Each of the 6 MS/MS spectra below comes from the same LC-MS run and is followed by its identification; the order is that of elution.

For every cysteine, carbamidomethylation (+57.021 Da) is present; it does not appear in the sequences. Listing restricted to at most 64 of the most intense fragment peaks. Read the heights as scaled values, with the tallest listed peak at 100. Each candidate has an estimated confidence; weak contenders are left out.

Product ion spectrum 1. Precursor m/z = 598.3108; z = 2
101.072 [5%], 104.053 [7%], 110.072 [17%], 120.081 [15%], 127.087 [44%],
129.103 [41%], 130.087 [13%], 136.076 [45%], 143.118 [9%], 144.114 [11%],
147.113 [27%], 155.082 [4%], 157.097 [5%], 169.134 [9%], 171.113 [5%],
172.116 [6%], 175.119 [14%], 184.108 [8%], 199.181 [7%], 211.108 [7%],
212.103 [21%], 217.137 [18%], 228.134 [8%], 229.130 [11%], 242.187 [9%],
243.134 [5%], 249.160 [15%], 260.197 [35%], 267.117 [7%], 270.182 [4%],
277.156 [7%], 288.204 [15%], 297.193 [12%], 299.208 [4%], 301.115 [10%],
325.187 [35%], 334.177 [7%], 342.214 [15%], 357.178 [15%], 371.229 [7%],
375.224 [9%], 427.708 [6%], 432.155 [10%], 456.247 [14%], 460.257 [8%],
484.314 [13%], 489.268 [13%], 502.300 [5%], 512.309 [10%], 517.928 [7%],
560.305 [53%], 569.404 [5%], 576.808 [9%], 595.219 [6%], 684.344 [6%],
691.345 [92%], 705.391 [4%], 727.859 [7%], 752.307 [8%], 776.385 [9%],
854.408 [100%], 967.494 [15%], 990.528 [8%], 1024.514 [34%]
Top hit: (+43.01)-KGLYMANDLK (99%)
Elemental formula: C52H86N14O16S
Ions assigned: {"immonium M": 104.053, "y1-H2O": 129.103, "y1-NH3": 130.087, "immonium Y": 136.076, "internal GL-CO": 143.118, "a1": 144.114, "y1": 147.113, "internal GL": 171.113, "b2-NH3": 212.103, "b2": 229.130, "y2-H2O": 242.187, "internal LY-CO": 249.160, "y2": 260.197, "internal LY": 277.156, "internal AND": 301.115, "b3-NH3": 325.187, "internal GLY": 334.177, "b3": 342.214, "y3": 375.224, "y7 2+": 427.708, "internal MAND": 432.155, "y4": 489.268, "y5": 560.305, "y6": 691.345, "y7": 854.408, "y8": 967.494, "y9": 1024.514}

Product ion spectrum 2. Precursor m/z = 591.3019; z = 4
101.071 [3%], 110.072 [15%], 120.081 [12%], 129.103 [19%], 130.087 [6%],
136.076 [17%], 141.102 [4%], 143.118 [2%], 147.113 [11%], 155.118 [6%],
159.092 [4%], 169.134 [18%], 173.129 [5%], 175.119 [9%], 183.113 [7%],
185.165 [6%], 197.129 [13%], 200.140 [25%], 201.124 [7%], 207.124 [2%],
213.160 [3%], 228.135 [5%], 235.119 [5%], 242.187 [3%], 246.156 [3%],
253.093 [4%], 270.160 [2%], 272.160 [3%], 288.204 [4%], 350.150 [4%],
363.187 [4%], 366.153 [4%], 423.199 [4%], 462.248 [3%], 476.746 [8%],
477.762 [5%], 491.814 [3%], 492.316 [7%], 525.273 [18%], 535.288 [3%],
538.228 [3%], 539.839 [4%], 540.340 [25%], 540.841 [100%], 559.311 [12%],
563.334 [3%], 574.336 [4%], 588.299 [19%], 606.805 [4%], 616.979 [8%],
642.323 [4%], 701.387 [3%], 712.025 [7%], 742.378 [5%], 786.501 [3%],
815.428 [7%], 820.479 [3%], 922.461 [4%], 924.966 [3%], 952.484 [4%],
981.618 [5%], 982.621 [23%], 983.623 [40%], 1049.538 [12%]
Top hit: NLDAVHDITVAYPHNIPQSEK at M+1 (90%)
Elemental formula: C104H161N29O34
Ions assigned: {"immonium Q": 101.071, "immonium H": 110.072, "y1-H2O": 129.103, "y1-NH3": 130.087, "immonium Y": 136.076, "y1": 147.113, "a2": 200.140, "b2": 228.135, "internal TVA": 272.160, "y3": 363.187, "internal DAVH": 423.199, "internal PHNI": 462.248, "y8 2+": 476.746, "y9 2+": 525.273, "y5": 588.299, "y10 2+": 606.805, "y16 3+": 616.979, "y11 2+": 642.323, "y6": 701.387, "y19 3+": 712.025, "y13 2+": 742.378, "y7": 815.428, "y16 2+": 924.966, "y8": 952.484, "y9": 1049.538}

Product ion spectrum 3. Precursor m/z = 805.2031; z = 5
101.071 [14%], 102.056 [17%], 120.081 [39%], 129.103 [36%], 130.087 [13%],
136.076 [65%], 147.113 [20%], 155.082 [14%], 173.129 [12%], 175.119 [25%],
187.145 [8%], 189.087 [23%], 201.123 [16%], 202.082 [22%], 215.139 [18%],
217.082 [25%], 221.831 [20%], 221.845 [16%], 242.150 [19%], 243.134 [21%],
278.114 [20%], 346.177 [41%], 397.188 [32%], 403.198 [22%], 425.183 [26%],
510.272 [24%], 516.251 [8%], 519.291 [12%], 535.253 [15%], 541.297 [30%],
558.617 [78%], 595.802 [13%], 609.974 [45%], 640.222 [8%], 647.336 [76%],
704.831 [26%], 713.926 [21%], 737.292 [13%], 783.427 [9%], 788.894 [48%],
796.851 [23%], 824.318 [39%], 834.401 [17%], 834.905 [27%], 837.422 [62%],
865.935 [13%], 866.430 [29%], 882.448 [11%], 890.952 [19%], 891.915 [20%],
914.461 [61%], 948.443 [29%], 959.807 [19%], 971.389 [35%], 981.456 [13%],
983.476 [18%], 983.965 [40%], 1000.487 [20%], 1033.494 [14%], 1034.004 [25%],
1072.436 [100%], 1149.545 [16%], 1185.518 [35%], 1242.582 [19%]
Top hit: SEGTFGIHVAENPSIQLLEGNPGPPADPDGGPRPQADRK at M+1 (85%)
Elemental formula: C173H270N52O59
Ions assigned: {"immonium Q": 101.071, "immonium E": 102.056, "immonium F": 120.081, "y1-H2O": 129.103, "y1-NH3": 130.087, "y1": 147.113, "a2": 189.087, "b2": 217.082, "internal PGPPAD": 535.253, "y10 2+": 541.297, "y16 3+": 558.617, "y18 3+": 609.974, "y12 2+": 647.336, "b14-H2O 2+": 704.831, "y15 2+": 788.894, "b16 2+": 834.401, "b16 2+ M+1": 834.905, "y16 2+": 837.422, "y17 2+": 865.935, "y17 2+ M+1": 866.430, "b17 2+": 890.952, "y18 2+": 914.461, "b12": 1242.582}

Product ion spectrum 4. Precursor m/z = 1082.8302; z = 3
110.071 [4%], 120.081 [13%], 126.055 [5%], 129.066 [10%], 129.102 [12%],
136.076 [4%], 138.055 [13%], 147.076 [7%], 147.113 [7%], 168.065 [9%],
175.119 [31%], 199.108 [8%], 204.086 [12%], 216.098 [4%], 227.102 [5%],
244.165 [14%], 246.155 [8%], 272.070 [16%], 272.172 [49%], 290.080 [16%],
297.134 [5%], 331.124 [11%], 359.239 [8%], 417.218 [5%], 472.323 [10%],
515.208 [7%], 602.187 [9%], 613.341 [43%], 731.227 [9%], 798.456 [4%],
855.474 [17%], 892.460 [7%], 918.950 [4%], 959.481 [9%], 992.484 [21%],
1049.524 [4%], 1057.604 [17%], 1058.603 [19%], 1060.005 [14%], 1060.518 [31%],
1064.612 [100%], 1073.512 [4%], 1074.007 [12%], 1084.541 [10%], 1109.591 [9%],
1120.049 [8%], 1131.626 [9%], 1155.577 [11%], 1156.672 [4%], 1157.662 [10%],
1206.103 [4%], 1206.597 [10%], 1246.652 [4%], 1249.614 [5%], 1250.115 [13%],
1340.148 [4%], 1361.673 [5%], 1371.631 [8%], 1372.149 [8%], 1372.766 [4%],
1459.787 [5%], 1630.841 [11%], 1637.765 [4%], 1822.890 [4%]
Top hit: ECSQDESTAAAIFTVQM(+15.99)DDYLGGKPVQNR (99%)
Elemental formula: C135H212N38O51S2
Ions assigned: {"immonium F": 120.081, "immonium Y": 136.076, "y1": 175.119, "b2-H2O": 272.070, "b2": 290.080, "internal SQD": 331.124, "y3": 417.218, "b5-H2O": 602.187, "y5": 613.341, "b6-H2O": 731.227, "y7": 798.456, "y8": 855.474, "y16 2+": 918.950, "y17 2+": 992.484, "y19 2+": 1084.541, "y20 2+": 1120.049, "y10": 1131.626, "y21 2+": 1155.577, "y22 2+": 1206.103, "y22 2+ M+1": 1206.597, "y11": 1246.652, "y23 2+": 1249.614, "y23 2+ M+1": 1250.115, "y12": 1361.673, "y25 2+": 1371.631}

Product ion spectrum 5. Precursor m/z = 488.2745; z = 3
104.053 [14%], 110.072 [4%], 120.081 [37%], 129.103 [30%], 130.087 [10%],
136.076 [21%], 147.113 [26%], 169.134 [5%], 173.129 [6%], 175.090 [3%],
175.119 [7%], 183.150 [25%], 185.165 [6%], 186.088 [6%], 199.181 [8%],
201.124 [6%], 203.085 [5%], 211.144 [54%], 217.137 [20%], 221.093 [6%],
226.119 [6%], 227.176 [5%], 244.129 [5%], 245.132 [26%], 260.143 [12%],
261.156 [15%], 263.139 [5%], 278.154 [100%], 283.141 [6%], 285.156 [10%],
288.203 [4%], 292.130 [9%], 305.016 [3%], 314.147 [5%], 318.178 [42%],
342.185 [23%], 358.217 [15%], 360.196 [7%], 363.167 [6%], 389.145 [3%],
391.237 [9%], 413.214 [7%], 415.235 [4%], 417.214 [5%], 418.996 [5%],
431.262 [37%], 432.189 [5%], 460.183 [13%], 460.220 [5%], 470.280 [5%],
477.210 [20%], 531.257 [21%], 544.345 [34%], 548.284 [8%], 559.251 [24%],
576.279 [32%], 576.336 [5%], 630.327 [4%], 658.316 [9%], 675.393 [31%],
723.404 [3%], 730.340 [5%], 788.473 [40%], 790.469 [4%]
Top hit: YGAANVVIMLIGNK (99%)
Elemental formula: C66H111N17O18S
Ions assigned: {"immonium M": 104.053, "y1-H2O": 129.103, "y1-NH3": 130.087, "immonium Y": 136.076, "y1": 147.113, "internal AN": 186.088, "internal LI-CO": 199.181, "b2-H2O": 203.085, "internal IM-CO": 217.137, "b2": 221.093, "internal LI": 227.176, "y2-NH3": 244.129, "internal IM": 245.132, "y2": 261.156, "internal ANV": 285.156, "b3": 292.130, "internal GAAN": 314.147, "y3": 318.178, "internal IML": 358.217, "b4": 363.167, "y11 3+": 391.237, "internal MLIG": 415.235, "y4": 431.262, "b5-NH3": 460.183, "b5": 477.210, "y5": 544.345, "a6": 548.284, "b6-NH3": 559.251, "b6": 576.279, "b7-NH3": 658.316, "y6": 675.393, "y7": 788.473}

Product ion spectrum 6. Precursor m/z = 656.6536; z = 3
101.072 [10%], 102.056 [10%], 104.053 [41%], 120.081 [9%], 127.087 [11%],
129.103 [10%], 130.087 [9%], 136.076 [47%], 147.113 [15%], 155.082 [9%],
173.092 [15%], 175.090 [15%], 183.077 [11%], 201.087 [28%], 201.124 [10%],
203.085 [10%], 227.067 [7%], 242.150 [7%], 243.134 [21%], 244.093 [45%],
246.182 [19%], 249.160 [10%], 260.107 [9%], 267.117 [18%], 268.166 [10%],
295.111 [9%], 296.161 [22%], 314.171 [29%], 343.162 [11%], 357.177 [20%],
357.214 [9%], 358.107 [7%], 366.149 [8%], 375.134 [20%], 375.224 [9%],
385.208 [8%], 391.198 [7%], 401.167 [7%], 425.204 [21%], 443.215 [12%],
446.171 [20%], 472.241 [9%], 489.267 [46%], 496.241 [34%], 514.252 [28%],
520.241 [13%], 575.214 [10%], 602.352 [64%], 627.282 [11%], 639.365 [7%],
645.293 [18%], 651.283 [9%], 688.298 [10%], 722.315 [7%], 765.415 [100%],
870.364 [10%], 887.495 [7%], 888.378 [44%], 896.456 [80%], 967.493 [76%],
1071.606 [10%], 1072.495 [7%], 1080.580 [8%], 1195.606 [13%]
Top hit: EALEAMQDLAMYINEVK (99%)
Elemental formula: C85H138N20O29S2
Ions assigned: {"immonium Q": 101.072, "a1": 102.056, "immonium M": 104.053, "y1-H2O": 129.103, "y1-NH3": 130.087, "immonium Y": 136.076, "y1": 147.113, "a2": 173.092, "internal AM-CO": 175.090, "b2-H2O": 183.077, "b2": 201.087, "internal AM": 203.085, "internal LE": 243.134, "internal QD": 244.093, "y2": 246.182, "internal MQ": 260.107, "internal MY-CO": 267.117, "internal MY": 295.111, "b3-H2O": 296.161, "b3": 314.171, "internal NEV": 343.162, "internal QDL": 357.177, "y3-H2O": 357.214, "internal AMY": 366.149, "internal MQD": 375.134, "y3": 375.224, "internal ALEA": 385.208, "internal YIN": 391.198, "b4-H2O": 425.204, "b4": 443.215, "internal AMQD": 446.171, "y4-NH3": 472.241, "y4": 489.267, "b5-H2O": 496.241, "b5": 514.252, "internal YINE": 520.241, "y5": 602.352, "b6-H2O": 627.282, "b6": 645.293, "y6": 765.415, "b8-H2O": 870.364, "b8": 888.378, "y7": 896.456, "y8": 967.493, "b10": 1072.495, "y9": 1080.580, "y10": 1195.606}

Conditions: The biological source of the sample is Homo sapiens. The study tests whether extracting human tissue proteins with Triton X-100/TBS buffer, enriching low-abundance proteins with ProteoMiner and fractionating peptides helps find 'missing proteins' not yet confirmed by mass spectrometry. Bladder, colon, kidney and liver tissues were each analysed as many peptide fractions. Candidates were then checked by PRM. Conditions of this sample: material: kidney tissue; method: LC-MS/MS, Q Exactive HF. The protease used was trypsin. Frag. method: HCD.